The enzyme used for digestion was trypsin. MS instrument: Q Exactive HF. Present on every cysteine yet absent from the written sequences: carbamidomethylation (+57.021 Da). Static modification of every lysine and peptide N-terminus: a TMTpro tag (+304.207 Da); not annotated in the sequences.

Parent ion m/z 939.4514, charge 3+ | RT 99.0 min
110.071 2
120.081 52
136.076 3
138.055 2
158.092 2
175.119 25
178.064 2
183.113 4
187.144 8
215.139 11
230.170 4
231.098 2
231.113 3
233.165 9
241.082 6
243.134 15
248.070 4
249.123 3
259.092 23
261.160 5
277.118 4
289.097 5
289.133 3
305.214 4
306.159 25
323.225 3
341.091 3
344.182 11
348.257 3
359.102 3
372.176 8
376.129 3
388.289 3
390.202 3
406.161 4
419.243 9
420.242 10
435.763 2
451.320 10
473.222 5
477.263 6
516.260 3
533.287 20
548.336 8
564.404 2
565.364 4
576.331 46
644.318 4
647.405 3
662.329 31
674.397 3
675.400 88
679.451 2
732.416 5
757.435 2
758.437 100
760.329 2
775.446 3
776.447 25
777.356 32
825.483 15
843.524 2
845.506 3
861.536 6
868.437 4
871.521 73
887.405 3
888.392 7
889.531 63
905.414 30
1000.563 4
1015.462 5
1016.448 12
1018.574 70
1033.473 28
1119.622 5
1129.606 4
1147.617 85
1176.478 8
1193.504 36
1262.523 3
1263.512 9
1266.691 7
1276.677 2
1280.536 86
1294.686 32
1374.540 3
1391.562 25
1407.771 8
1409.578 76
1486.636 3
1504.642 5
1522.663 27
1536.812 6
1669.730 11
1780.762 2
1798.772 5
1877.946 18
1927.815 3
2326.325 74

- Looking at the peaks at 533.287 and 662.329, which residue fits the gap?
  The spacing of 129.042 matches glutamate (E), whose residue mass is 129.043.

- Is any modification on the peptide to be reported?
  The answer is no.

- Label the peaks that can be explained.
  175.119	y1 +R
306.159	y2 +M
419.243	y3 +I
533.287	y4 +N
662.329	y5 +E
777.356	y6 +D
905.414	y7 +Q
1033.473	y8 +Q
1193.504	y9 +C
1280.536	y10 +S
1409.578	y11 +E
1522.663	y12 +I
1669.730	y13 +F
1798.772	y14 +E
1927.815	y15 +E
420.242	b1 +D
477.263	b2 +G
576.331	b3 +V
675.400	b4 +V
776.447	b5 +T
889.531	b6 +I
1018.574	b7 +E
1147.617	b8 +E
1294.686	b9 +F
1407.771	b10 +I
1536.812	b11 +E
158.092	y1-NH3
289.133	y2-NH3
516.260	y4-NH3
644.318	y5-H2O
760.329	y6-NH3
887.405	y7-H2O
888.392	y7-NH3
1015.462	y8-H2O
1016.448	y8-NH3
1176.478	y9-NH3
1262.523	y10-H2O
1263.512	y10-NH3
1391.562	y11-H2O
1504.642	y12-H2O
1780.762	y14-H2O
758.437	b5-H2O
871.521	b6-H2O
1000.563	b7-H2O
1129.606	b8-H2O
1276.677	b9-H2O
548.336	a3
647.405	a4
861.536	a6
1119.622	a8
1266.691	a9
187.144	internal TI-CO
215.139	internal TI
231.098	internal EE-CO
233.165	internal FI-CO
241.082	internal EE-H2O
243.134	internal IE
248.070	internal SC
249.123	internal EF-CO
259.092	internal EE
261.160	internal FI
277.118	internal EF
289.097	internal CQ
344.182	internal TIE
372.176	internal IEE
376.129	internal SCQ
390.202	internal EFI
406.161	internal EEF
473.222	internal TIEE
120.081	F immonium
305.214	tag ion

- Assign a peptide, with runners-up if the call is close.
  DGVVTIEEFIESCQQDENIMR
Chance of being right: 99%
Close rivals: -

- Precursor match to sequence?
  The calculated m/z comes out at 939.4516, for an error of -0.2 ppm.

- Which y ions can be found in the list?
  y1, y2, y3, y4, y5, y6, y7, y8, y9, y10, y11, y12, y13, y14 and y15.

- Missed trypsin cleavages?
  None were missed.